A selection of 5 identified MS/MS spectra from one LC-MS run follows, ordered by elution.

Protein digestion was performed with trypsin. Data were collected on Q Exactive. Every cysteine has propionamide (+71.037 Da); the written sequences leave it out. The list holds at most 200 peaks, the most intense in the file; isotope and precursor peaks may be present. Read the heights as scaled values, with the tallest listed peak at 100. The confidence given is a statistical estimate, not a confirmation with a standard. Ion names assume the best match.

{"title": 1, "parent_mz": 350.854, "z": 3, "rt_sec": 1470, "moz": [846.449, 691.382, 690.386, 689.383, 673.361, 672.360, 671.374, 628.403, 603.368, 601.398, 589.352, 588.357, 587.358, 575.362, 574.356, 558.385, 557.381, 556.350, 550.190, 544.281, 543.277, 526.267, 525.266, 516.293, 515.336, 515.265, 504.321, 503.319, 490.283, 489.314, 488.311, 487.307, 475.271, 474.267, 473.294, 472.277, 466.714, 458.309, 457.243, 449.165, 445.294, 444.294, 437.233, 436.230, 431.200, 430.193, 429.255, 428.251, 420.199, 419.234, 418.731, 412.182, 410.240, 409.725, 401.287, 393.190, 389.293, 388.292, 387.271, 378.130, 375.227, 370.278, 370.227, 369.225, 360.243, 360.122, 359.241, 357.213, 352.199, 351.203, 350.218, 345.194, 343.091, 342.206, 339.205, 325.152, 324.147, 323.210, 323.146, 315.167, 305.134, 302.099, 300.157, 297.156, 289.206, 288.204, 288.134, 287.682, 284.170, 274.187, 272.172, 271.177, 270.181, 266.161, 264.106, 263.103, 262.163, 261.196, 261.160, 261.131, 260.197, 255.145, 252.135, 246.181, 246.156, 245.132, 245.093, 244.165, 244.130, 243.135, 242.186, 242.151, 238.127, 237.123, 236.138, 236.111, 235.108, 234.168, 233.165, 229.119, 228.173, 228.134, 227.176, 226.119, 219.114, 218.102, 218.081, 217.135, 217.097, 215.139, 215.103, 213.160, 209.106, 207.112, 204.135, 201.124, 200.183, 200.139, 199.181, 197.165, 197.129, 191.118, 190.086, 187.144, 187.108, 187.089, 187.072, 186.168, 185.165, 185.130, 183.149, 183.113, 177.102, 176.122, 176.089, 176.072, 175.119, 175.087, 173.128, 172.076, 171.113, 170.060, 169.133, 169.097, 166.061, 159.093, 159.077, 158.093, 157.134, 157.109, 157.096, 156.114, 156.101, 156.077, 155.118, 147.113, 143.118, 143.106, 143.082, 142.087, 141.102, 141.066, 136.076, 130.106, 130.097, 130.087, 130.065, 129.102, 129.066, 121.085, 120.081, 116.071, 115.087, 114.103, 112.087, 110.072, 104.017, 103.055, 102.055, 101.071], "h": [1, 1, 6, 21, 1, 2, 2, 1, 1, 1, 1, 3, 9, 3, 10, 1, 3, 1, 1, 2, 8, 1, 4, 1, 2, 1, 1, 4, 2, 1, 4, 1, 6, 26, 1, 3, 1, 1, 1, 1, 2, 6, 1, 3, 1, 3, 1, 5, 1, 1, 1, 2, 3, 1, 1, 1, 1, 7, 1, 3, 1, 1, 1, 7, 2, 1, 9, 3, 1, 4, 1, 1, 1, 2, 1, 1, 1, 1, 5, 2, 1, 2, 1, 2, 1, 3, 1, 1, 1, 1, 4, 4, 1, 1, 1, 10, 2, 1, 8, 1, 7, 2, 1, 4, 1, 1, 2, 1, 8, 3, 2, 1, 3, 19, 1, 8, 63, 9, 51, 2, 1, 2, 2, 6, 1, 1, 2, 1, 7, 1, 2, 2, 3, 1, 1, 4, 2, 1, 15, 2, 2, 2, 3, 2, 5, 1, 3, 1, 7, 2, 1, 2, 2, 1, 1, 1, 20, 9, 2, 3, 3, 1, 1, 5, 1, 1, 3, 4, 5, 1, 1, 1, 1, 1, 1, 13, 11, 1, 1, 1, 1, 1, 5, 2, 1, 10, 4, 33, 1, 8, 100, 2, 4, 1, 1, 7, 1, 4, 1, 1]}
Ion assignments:
120.081  imm. F
129.102  y1-H2O
689.383  y6
147.113  y1
574.356  y5
130.087  y1-NH3
121.085  imm. F iso1
260.197  y2
388.292  y3
690.386  y6 iso1
187.108  a2
428.251  int ADKL
503.319  y4
378.130  int DFD
430.193  int DADK
575.362  y5 iso1
357.213  int DKL
302.099  int DAD
242.186  y2-H2O
671.374  y6-H2O
215.103  b2
315.167  int ADK
672.360  y6-NH3
504.321  y4 iso1
418.731  y7^2+
389.293  y3 iso1
345.194  y6^2+
287.682  y5^2+
431.200  int DADK iso1
429.255  int ADKL iso1
449.165  int DFDA
673.361  y6-NH3 iso1
556.350  y5-H2O
419.234  y7^2+ iso1
409.725  y7-H2O^2+
Candidate peptides:
#1 VDFDADKLK - very high
Share of listed intensity explained: 32% | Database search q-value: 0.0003

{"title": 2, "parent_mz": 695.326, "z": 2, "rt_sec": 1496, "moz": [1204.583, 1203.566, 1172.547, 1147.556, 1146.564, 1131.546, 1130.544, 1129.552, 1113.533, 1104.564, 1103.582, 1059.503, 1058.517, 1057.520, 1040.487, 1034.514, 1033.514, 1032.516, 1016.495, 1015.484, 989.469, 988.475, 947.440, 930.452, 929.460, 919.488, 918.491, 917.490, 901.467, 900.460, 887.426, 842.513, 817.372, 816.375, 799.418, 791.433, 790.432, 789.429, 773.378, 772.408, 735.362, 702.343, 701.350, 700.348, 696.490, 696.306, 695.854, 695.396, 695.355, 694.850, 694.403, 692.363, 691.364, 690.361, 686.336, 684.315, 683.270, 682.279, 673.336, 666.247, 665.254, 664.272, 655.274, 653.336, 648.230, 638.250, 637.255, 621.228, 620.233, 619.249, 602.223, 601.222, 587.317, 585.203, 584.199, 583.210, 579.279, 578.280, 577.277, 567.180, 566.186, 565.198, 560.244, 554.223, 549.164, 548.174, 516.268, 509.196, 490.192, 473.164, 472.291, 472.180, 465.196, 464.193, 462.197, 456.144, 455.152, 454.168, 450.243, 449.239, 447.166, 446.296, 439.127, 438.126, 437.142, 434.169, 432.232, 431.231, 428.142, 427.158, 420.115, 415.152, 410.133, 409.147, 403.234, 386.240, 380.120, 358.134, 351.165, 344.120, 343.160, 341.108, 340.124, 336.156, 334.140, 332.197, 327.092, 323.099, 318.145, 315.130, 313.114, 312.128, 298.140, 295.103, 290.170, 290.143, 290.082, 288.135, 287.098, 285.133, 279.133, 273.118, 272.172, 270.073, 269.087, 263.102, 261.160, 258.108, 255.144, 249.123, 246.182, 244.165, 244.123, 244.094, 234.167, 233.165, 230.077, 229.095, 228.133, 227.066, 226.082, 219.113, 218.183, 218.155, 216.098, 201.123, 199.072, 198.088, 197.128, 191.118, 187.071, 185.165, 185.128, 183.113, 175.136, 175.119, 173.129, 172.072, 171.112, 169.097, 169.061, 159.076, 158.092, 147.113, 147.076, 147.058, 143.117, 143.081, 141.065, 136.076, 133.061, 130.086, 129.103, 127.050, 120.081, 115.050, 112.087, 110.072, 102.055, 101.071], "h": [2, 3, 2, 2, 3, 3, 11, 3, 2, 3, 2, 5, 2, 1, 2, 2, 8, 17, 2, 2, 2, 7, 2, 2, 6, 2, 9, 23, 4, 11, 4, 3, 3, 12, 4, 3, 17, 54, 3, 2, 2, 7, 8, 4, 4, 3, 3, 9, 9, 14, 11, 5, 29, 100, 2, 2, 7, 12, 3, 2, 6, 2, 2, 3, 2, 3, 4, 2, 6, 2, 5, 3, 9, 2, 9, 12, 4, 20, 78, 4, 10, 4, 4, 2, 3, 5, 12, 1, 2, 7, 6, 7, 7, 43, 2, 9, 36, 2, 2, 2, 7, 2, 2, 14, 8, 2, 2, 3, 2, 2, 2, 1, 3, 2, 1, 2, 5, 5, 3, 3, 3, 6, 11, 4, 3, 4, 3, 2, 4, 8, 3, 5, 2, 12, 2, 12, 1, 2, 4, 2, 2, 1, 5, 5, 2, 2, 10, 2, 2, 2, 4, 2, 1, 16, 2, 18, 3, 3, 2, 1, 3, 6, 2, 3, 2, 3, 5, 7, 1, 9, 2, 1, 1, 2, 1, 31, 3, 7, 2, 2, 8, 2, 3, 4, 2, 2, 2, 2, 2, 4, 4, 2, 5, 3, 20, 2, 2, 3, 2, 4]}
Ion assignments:
690.361  y5
577.277  y4
789.429  y6
464.193  y3
455.152  b5-H2O
175.119  y1
691.364  y5 iso1
917.490  y7
578.280  y4 iso1
790.432  y6 iso1
1032.516  y8
244.094  b3
682.279  b7-H2O
583.210  b6-H2O
290.143  y2
340.124  b4-H2O
900.460  y7-NH3
584.199  b6-NH3
918.491  y7 iso1
169.061  b2-H2O
1033.514  y8 iso1
172.072  int GN
465.196  y3 iso1
683.270  b7-NH3
447.166  y3-NH3
473.164  b5
341.108  b4-NH3
358.134  b4
692.363  y5 iso2
901.467  y7-NH3 iso1
101.071  imm. Q
287.098  int GND
579.279  y4 iso2
344.120  int GGND
158.092  y1-NH3
230.077  int ND
1146.564  y9
791.433  y6 iso2
229.095  int GGN
226.082  b3-H2O
601.222  b6
673.336  y5-NH3
343.160  int DQV
102.055  a1
187.071  b2
228.133  int QV
919.488  y7 iso2
1015.484  y8-NH3
1034.514  y8 iso2
159.076  a2
585.203  b6-NH3 iso1
288.135  int LC
772.408  y6-NH3
115.050  int GG
216.098  a3
1016.495  y8-NH3 iso1
112.087  imm. R-NH3
290.082  int CD
273.118  y2-NH3
Candidate peptides:
#1 EGGNDQVILCDR - very high
Share of listed intensity explained: 55% | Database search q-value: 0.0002
Another precursor seems to contribute: FIAATNANDTVPR (2+, m/z 695.36): b2 261.160, y2 272.172, b3 332.197, b4 403.234, y4 472.291, y5 587.317, y10 1058.517

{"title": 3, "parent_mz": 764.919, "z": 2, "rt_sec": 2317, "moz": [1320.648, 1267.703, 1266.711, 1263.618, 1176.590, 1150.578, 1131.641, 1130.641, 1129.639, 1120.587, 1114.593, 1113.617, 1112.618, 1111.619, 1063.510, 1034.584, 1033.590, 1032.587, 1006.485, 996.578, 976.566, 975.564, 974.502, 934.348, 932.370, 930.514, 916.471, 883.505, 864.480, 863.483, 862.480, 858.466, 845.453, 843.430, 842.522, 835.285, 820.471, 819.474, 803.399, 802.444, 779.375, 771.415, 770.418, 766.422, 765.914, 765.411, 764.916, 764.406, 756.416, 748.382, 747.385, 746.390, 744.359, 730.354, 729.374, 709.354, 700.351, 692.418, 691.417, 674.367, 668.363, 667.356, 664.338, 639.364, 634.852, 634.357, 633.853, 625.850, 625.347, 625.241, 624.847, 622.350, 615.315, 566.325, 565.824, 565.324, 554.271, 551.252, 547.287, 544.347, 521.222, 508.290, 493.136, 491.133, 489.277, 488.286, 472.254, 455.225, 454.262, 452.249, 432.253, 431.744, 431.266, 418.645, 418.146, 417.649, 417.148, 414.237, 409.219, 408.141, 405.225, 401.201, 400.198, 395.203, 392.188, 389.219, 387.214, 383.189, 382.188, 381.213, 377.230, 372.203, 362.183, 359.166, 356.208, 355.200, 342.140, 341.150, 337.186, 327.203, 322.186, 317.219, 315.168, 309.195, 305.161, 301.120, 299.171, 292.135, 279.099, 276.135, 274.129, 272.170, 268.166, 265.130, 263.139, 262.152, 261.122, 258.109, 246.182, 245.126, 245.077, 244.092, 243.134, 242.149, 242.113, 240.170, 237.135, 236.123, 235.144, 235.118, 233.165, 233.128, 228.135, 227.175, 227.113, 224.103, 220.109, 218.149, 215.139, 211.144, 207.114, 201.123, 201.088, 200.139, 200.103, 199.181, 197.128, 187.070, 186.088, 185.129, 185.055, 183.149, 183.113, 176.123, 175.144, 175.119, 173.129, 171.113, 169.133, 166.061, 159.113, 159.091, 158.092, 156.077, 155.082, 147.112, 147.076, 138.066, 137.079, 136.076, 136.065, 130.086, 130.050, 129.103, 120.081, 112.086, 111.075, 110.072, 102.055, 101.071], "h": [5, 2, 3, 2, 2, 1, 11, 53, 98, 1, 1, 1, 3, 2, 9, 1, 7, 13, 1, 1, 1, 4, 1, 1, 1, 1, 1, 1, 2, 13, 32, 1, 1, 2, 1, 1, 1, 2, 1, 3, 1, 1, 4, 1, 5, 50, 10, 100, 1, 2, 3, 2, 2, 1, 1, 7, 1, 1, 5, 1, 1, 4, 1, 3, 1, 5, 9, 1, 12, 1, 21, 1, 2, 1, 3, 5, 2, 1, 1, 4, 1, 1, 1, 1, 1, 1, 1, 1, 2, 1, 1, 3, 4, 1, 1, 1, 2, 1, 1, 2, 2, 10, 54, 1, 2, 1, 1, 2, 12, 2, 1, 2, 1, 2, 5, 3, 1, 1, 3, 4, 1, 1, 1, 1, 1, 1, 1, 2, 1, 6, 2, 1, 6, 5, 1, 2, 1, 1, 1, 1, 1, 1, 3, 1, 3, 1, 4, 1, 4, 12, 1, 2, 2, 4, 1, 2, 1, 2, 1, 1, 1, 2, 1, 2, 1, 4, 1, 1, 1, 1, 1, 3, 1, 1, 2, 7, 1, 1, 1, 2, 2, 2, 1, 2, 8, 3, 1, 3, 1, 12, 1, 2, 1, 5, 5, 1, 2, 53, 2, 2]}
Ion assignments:
1129.639  y11
400.198  b3
110.072  imm. H
1130.641  y11 iso1
862.480  y8
624.847  y12-H2O^2+
1032.587  y10
863.483  y8 iso1
625.347  y12-H2O^2+ iso1
382.188  b3-H2O
136.076  imm. Y
235.118  int HP
1131.641  y11 iso2
401.201  b3 iso1
764.916  p^2+
633.853  y12^2+
155.082  int PG
175.119  y1
1033.590  y10 iso1
268.166  int PGL
634.357  y12^2+ iso1
120.081  imm. F
565.324  y11^2+
235.144  a2
975.564  y9
667.356  b6
237.135  int VH
242.113  int PGS
355.200  int LPGS
1112.618  y11-NH3
565.824  y11^2+ iso1
431.744  y8^2+
183.149  int LP-CO
639.364  a6
405.225  int HPGL
554.271  b5
111.075  imm. H iso1
1111.619  y11-H2O
864.480  y8 iso2
383.189  b3-H2O iso1
201.123  int SL
224.103  int PGS-H2O
372.203  a3
211.144  int LP
1113.617  y11-NH3 iso1
236.123  int HP iso1
171.113  int GL
409.219  y3
173.129  int SL-CO
845.453  y8-NH3
668.363  b6 iso1
245.126  b2-H2O
158.092  y1-NH3
625.850  y12-H2O^2+ iso2
976.566  y9 iso1
566.325  y11^2+ iso2
508.290  y4
488.286  y9^2+
263.139  b2
112.086  imm. R-NH3
322.186  y2
176.123  y1 iso1
183.113  int SL-H2O
137.079  imm. Y iso1
305.161  y2-NH3
Candidate peptides:
#1 YVHPGLPGSLVSFR - high
Share of listed intensity explained: 60% | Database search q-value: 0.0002

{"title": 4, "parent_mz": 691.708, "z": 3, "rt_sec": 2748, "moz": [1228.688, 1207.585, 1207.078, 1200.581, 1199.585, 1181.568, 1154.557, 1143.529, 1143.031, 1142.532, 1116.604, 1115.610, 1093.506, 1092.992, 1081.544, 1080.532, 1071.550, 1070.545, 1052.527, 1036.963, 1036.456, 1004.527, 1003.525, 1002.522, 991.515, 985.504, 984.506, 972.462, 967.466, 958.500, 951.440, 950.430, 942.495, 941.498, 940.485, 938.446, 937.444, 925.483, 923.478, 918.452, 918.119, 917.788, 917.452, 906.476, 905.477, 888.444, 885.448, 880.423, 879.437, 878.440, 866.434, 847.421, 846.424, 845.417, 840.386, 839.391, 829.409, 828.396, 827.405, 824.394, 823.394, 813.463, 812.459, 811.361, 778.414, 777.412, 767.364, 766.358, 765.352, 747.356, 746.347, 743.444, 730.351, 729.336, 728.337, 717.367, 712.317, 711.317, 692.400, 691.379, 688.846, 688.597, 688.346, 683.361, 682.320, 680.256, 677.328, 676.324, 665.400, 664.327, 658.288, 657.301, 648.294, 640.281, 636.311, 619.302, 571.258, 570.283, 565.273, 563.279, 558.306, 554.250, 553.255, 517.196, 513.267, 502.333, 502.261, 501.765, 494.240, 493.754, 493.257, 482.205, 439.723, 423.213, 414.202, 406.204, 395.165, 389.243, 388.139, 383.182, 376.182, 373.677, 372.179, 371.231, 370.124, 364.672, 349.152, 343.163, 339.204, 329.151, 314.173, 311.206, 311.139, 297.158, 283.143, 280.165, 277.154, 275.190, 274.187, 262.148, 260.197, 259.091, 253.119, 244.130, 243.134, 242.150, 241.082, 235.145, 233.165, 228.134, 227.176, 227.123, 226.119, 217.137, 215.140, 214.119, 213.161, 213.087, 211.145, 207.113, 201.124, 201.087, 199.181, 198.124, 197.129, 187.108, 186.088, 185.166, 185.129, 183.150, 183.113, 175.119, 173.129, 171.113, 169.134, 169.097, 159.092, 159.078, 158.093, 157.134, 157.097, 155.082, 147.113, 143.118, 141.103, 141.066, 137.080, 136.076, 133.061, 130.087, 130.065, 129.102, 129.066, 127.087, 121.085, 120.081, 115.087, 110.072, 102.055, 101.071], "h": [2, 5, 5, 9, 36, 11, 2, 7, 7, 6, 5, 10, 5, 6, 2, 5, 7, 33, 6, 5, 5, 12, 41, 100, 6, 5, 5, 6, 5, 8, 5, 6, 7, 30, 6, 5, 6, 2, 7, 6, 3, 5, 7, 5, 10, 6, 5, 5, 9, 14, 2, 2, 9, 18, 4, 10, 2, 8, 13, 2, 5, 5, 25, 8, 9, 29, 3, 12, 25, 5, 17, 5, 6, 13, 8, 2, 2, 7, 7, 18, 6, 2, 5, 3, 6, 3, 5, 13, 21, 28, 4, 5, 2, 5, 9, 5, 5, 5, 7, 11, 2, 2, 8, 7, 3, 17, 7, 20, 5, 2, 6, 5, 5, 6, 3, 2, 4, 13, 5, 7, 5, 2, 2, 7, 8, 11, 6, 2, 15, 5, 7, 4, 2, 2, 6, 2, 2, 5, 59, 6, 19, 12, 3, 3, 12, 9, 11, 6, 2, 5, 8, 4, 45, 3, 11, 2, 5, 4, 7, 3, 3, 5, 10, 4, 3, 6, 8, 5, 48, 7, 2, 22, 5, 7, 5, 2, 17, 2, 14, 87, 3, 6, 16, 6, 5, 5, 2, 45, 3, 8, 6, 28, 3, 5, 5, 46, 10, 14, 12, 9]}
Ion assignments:
1002.522  y9
274.187  y2
120.081  imm. F
1003.525  y9 iso1
777.412  y7
664.327  y6
175.119  y1
501.765  y9^2+
845.417  b9
746.347  b8
339.204  int LPQ
158.093  y1-NH3
827.405  b9-H2O
1004.527  y9 iso2
563.279  y5
1115.610  y10
905.477  y8
778.414  y7 iso1
846.424  b9 iso1
101.071  a1
728.337  b8-H2O
828.396  b9-NH3
958.500  b10
371.231  int SAVI
940.485  b10-H2O
493.257  y9-NH3^2+
888.444  y8-NH3
747.356  b8 iso1
984.506  y9-H2O
657.301  b7-H2O
275.190  y2 iso1
985.504  y9-H2O iso1
121.085  imm. F iso1
906.476  y8 iso1
1116.604  y10 iso1
658.288  b7-NH3
414.202  int PSASA
513.267  int PSASAV
1228.688  y11
343.163  int PSAS
558.306  y10^2+
847.421  b9 iso2
493.754  y9-NH3^2+ iso1
Candidate peptides:
#1 QFGPSASAVILPQLTSSDVR - very high
Share of listed intensity explained: 32% | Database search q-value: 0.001

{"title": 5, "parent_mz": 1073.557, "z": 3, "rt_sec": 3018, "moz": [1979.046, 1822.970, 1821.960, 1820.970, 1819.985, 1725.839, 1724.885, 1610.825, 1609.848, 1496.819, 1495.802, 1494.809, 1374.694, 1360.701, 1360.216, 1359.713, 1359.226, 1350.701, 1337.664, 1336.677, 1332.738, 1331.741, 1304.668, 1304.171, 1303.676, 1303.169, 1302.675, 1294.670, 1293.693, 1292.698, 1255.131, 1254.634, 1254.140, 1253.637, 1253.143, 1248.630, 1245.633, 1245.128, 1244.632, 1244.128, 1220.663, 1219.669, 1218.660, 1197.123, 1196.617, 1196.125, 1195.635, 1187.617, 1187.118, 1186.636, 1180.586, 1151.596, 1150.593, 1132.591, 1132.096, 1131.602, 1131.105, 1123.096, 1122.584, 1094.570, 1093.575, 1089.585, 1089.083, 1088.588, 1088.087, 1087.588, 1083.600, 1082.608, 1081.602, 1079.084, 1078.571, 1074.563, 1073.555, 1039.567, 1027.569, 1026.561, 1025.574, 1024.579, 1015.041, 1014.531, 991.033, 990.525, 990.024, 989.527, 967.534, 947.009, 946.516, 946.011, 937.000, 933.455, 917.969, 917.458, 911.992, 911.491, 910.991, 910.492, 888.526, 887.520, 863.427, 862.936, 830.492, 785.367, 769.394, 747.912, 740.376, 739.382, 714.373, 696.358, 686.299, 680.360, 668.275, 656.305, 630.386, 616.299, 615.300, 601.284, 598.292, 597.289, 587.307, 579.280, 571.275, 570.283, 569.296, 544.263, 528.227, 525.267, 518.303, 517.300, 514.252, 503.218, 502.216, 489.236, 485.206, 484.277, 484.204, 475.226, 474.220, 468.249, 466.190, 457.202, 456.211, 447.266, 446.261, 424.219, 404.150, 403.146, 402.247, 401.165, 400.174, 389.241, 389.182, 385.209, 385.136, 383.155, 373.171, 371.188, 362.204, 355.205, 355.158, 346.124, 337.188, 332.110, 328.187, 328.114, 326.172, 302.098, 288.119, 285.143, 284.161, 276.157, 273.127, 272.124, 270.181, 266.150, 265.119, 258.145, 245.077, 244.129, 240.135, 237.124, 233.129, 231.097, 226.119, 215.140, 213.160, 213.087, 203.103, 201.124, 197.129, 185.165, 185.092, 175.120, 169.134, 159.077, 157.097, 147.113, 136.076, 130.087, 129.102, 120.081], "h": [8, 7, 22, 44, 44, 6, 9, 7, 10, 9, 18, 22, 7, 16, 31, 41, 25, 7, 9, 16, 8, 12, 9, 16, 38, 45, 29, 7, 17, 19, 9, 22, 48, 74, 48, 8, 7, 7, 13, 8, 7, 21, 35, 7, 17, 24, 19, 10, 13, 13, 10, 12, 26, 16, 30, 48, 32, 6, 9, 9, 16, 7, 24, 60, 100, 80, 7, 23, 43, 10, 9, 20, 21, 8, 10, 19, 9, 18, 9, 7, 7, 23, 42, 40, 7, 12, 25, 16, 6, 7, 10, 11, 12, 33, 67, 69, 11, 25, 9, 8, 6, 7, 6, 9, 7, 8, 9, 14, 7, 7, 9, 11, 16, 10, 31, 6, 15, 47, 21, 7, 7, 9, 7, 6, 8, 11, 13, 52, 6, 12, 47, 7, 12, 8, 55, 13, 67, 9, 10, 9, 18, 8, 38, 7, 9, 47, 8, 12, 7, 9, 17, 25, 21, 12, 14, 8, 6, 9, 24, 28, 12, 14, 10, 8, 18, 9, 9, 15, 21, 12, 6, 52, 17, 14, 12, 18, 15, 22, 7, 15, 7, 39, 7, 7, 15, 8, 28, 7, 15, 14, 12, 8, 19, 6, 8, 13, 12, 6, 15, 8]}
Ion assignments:
1088.087  y21^2+ iso1
1087.588  y21^2+
1253.637  y24^2+ iso1
910.492  y17^2+
474.220  a5
910.991  y17^2+ iso1
1088.588  y21^2+ iso2
484.204  b5-H2O
517.300  y5
272.124  int DGV
1131.602  y22^2+ iso1
1254.140  y24^2+ iso2
1253.143  y24^2+
403.146  b4
502.216  b5
597.289  b6-H2O
1303.169  y25^2+ iso1
1819.985  y17
1081.602  y11
990.024  y19^2+ iso1
989.527  y19^2+
231.097  b2
1303.676  y25^2+ iso2
446.261  y4
1218.660  y12
911.491  y17^2+ iso2
1131.105  y22^2+
615.300  b6
1132.096  y22^2+ iso2
1302.675  y25^2+
203.103  a2
346.124  b3
887.520  y9
946.516  y18^2+ iso1
1359.226  y26^2+
385.209  int DGVL
1089.083  y21^2+ iso3
1082.608  y11 iso1
990.525  y19^2+ iso2
1494.809  y14
1254.634  y24^2+ iso3
1219.669  y12 iso1
284.161  int SPV
1073.555  p^3+
385.136  b4-H2O
587.307  a6
169.134  int PV-CO
1195.635  y23^2+
1495.802  y14 iso1
1024.579  y10
258.145  y2-H2O
326.172  int PLD
270.181  int GVL
946.011  y18^2+
1132.591  y22^2+ iso3
630.386  y6
1304.171  y25^2+ iso3
197.129  int PV
129.102  y1-H2O
213.160  int VL
245.077  int ED
598.292  b6-H2O iso1
696.358  b7-H2O
332.110  int DES
185.165  int VL-CO
266.150  int SPV-H2O
1187.118  y23-NH3^2+
147.113  y1
518.303  y5 iso1
1244.632  y24-NH3^2+
1186.636  y23-H2O^2+
475.226  a5 iso1
276.157  y2
1331.741  y13
485.206  b5-H2O iso1
185.092  int SP
136.076  imm. Y
503.218  b5 iso1
911.992  y17^2+ iso3
401.165  int EDGV
888.526  y9 iso1
1609.848  y15
1187.617  y23-NH3^2+ iso1
616.299  b6 iso1
328.187  int LVD
1025.574  y10 iso1
404.150  b4 iso1
747.912  y14^2+
714.373  b7
302.098  int EDG
1122.584  y22-NH3^2+
389.241  y3
1078.571  y21-H2O^2+
1332.738  y13 iso1
328.114  b3-H2O
213.087  b2-H2O
1244.128  y24-H2O^2+
157.097  int GV
447.266  y4 iso1
739.382  int PLDYLH
489.236  int PLDY
1245.128  y24-NH3^2+ iso1
1350.701  y26-NH3^2+
1220.663  y12 iso2
201.124  int SL
991.033  y19^2+ iso3
1245.633  y24-NH3^2+ iso2
937.000  y18-H2O^2+
830.492  y8
130.087  y1-NH3
273.127  int DGV iso1
159.077  int SA
Candidate peptides:
#1 TEDGVLVDESPVSAPLDYLHGHGSLIAGLEK - high
Share of listed intensity explained: 72% | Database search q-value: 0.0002